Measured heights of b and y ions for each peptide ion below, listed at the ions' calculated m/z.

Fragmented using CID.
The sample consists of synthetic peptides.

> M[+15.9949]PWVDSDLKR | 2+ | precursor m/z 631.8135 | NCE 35
245.095=56 "b2"
303.214=35 "y2"
309.682=17 "y5(2+)"
367.196=93 "y6(2+)"
416.298=291 "y3"
431.175=160 "b3"
509.769=999 "y8(2+)"
530.243=196 "b4"
531.325=133 "y4"
544.758=56 "b9(2+)"
558.296=318 "y9(2+)"
618.357=438 "y5"
645.270=129 "b5"
732.302=38 "b6"
733.384=779 "y6"
832.452=513 "y7"
847.329=117 "b7"
960.413=44 "b8"
1018.532=275 "y8"
1088.508=88 "b9"
1115.584=119 "y9"

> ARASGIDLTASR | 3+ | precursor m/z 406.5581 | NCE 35
131.579=1 "y2(2+)"
167.098=2 "y3(2+)"
175.119=32 "y1"
217.622=87 "y4(2+)"
222.122=5 "b5(2+)"
228.146=10 "b2"
262.151=148 "y2"
274.164=165 "y5(2+)"
278.664=71 "b6(2+)"
299.183=7 "b3"
331.677=125 "y6(2+)"
333.188=607 "y3"
336.177=161 "b7(2+)"
388.219=68 "y7(2+)"
392.719=840 "b8(2+)"
434.236=999 "y4"
443.236=749 "b5"
443.243=749 "b9(2+)"
478.762=128 "b10(2+)"
495.764=35 "y10(2+)"
522.278=87 "b11(2+)"
547.320=71 "y5"
556.320=180 "b6"
573.815=3 "y11(2+)"
662.347=47 "y6"
671.347=176 "b7"
784.431=49 "b8"

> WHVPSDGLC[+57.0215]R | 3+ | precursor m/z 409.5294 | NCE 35
168.078=26 "y2(2+)"
175.119=50 "y1"
212.111=4 "b3(2+)"
224.620=33 "y3(2+)"
253.131=151 "y4(2+)"
260.637=20 "b4(2+)"
304.153=89 "b5(2+)"
310.645=152 "y5(2+)"
324.146=22 "b2"
335.150=999 "y2"
354.161=12 "y6(2+)"
361.666=197 "b6(2+)"
390.177=84 "b7(2+)"
402.687=39 "y7(2+)"
446.719=278 "b8(2+)"
448.234=108 "y3"
452.221=15 "y8(2+)"
505.255=190 "y4"
520.267=10 "b4"
526.735=22 "b9(2+)"
607.299=82 "b5"
620.282=40 "y5"
707.314=5 "y6"
722.326=65 "b6"
779.347=42 "b7"
804.367=1 "y7"
892.431=4 "b8"

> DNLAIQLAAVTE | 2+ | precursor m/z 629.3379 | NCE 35
230.077=34 "b2"
249.108=445 "y2"
343.161=107 "b3"
348.177=135 "y3"
414.198=216 "b4"
419.214=351 "y4"
490.251=213 "y5"
527.282=681 "b5"
603.335=370 "y6"
655.341=199 "b6"
731.393=999 "y7"
768.425=238 "b7"
839.462=470 "b8"
844.477=178 "y8"
910.499=229 "b9"
915.515=121 "y9"
1009.568=739 "b10"
1028.599=16 "y10"
1110.615=124 "b11"

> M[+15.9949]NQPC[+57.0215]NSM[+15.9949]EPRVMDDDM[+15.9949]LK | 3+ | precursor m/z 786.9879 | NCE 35
260.197=27 "y2"
262.086=387 "b2"
319.147=5 "y5(2+)"
376.660=17 "y6(2+)"
390.144=999 "b3"
407.232=124 "y3"
442.180=26 "y7(2+)"
487.197=50 "b4"
522.259=246 "y4"
618.292=539 "y10(2+)"
637.286=271 "y5"
647.228=96 "b5"
682.813=165 "y11(2+)"
689.271=80 "b11(2+)"
752.313=253 "y6"
756.331=536 "y12(2+)"
761.271=500 "b6"
804.325=8 "b13(2+)"
848.303=83 "b7"
856.868=313 "y14(2+)"
861.839=152 "b14(2+)"
883.354=67 "y7"
919.352=102 "b15(2+)"
936.883=336 "y15(2+)"
976.866=541 "b16(2+)"
995.338=49 "b8"
1049.439=542 "y17(2+)"
1106.925=181 "b18(2+)"
1124.380=66 "b9"
1138.523=23 "y9"
1235.576=45 "y10"
1364.618=5 "y11"
1598.686=6 "y13"

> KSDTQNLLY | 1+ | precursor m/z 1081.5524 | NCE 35
331.161=7 "b3"
408.249=8 "y3"
432.209=15 "b4"
522.292=10 "y4"
560.267=70 "b5"
650.351=29 "y5"
674.310=74 "b6"
751.398=35 "y6"
787.394=323 "b7"
866.425=34 "y7"
900.479=999 "b8"
953.457=10 "y8"

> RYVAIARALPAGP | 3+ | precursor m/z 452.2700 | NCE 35
173.092=71 "y2"
244.129=2 "y3"
302.184=1 "b5(2+)"
320.172=1 "b2"
337.703=1 "b6(2+)"
341.182=197 "y4"
341.206=197 "y7(2+)"
376.724=1 "y8(2+)"
415.753=19 "b7(2+)"
419.240=1 "b3"
433.266=2 "y9(2+)"
451.272=1 "b8(2+)"
490.277=3 "b4"
507.814=710 "b9(2+)"
518.319=1 "y11(2+)"
525.303=3 "y6"
556.340=12 "b10(2+)"
591.859=297 "b11(2+)"
599.851=1 "y12(2+)"
603.361=1 "b5"
620.370=999 "b12(2+)"
674.398=1 "b6"
681.404=1 "y7"
752.441=1 "y8"
865.525=1 "y9"
1014.621=1 "b9"

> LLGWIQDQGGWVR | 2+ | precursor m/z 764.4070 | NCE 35
227.175=32 "b2"
274.187=95 "y2"
284.197=36 "b3"
409.201=5 "y7(2+)"
460.267=86 "y3"
470.276=310 "b4"
473.230=27 "y8(2+)"
517.288=112 "y4"
529.773=87 "y9(2+)"
574.310=343 "y5"
583.360=209 "b5"
622.812=132 "y10(2+)"
651.323=408 "y11(2+)"
702.368=297 "y6"
707.865=151 "y12(2+)"
711.419=159 "b6"
817.395=503 "y7"
826.446=145 "b7"
945.454=999 "y8"
954.504=121 "b8"
1011.526=56 "b9"
1058.538=726 "y9"
1068.547=39 "b10"
1244.617=36 "y10"
1254.627=88 "b11"
1301.639=233 "y11"
1353.695=133 "b12"
1414.723=1 "y12"

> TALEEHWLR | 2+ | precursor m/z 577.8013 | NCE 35
173.092=39 "b2"
175.119=47 "y1"
286.176=74 "b3"
288.203=81 "y2"
306.174=24 "y4(2+)"
341.164=45 "b6(2+)"
370.696=80 "y5(2+)"
415.219=94 "b4"
434.203=30 "b7(2+)"
435.217=80 "y6(2+)"
474.282=257 "y3"
491.759=999 "y7(2+)"
527.277=255 "y8(2+)"
544.261=72 "b5"
611.341=293 "y4"
681.320=128 "b6"
740.384=306 "y5"
867.400=86 "b7"
869.426=309 "y6"
980.484=157 "b8"
982.510=190 "y7"
1053.548=5 "y8"

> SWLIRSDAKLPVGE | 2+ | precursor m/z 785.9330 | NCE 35
274.119=51 "b2"
304.150=20 "y3"
357.213=8 "y7(2+)"
387.203=38 "b3"
401.203=579 "y4"
458.243=6 "y9(2+)"
465.246=4 "b8(2+)"
500.287=11 "b4"
514.287=218 "y5"
529.293=12 "b9(2+)"
536.293=5 "y10(2+)"
585.835=111 "b10(2+)"
592.835=29 "y11(2+)"
634.362=75 "b11(2+)"
642.382=49 "y6"
649.377=66 "y12(2+)"
656.388=81 "b5"
683.896=209 "b12(2+)"
712.406=176 "b13(2+)"
713.419=273 "y7"
742.417=26 "y13(2+)"
743.420=31 "b6"
828.446=15 "y8"
858.447=490 "b7"
915.478=22 "y9"
929.484=176 "b8"
1057.579=465 "b9"
1071.579=38 "y10"
1170.663=999 "b10"
1184.663=26 "y11"
1267.716=7 "b11"
1297.747=18 "y12"
1366.784=2 "b12"
1423.806=4 "b13"